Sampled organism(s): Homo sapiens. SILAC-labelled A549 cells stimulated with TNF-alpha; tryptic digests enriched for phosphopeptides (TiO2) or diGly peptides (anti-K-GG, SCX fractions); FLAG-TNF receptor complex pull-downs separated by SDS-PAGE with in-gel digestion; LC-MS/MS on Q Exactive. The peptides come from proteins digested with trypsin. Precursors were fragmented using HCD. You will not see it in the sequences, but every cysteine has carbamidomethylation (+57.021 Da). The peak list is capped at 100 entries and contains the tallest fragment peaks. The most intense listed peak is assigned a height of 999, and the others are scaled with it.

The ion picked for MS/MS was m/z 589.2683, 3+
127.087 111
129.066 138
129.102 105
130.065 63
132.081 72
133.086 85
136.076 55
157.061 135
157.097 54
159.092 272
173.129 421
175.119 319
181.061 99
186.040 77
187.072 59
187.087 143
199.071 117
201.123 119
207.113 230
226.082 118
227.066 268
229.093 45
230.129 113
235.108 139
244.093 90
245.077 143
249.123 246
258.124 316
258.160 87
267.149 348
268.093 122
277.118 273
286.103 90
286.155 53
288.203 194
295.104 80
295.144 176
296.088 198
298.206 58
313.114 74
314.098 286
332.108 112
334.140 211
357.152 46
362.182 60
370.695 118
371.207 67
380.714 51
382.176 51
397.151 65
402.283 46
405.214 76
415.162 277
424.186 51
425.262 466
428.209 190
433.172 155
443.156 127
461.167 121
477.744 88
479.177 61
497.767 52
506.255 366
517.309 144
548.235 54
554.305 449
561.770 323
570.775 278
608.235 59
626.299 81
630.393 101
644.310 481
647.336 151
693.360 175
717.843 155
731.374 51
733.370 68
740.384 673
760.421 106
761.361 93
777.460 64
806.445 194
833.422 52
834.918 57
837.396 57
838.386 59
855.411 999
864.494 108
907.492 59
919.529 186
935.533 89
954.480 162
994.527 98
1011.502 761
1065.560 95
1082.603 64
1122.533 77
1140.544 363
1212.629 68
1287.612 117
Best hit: [Carbamyl]-SNSFFEGVDWEHIR
Posterior probability: 99%
Elemental formula: C79H108N22O25 | Intensity explained: 56% | Bonds covered: 12 of 13 | Species: Homo sapiens | Precursor neutral mass: 1764.783 Da
Matched peaks: int(GV-28) (129.102), int(GV) (157.097), immonium W (159.092), y1 (175.119), int(EG) (187.072), int(SF-28) (207.113), int(SF) (235.108), int(FE-28) (249.123), int(FF-28) (267.149), int(FE) (277.118), y2 (288.203), int(FF) (295.144), int(FEG) (334.140), y5-17^2+ (362.182), y5^2+ (370.695), int(SFF) (382.176), int(FFE) (424.186), y3 (425.262), y6^2+ (428.209), y7^2+ (477.744), y8^2+ (506.255), y4 (554.305), y9-18^2+ (561.770), y9^2+ (570.775), y10^2+ (644.310), y11^2+ (717.843), y5 (740.384), y12^2+ (761.361), y6-18 (837.396), y6-17 (838.386), y6 (855.411), y7 (954.480), y8 (1011.502), y9-18 (1122.533), y9 (1140.544), y10 (1287.612)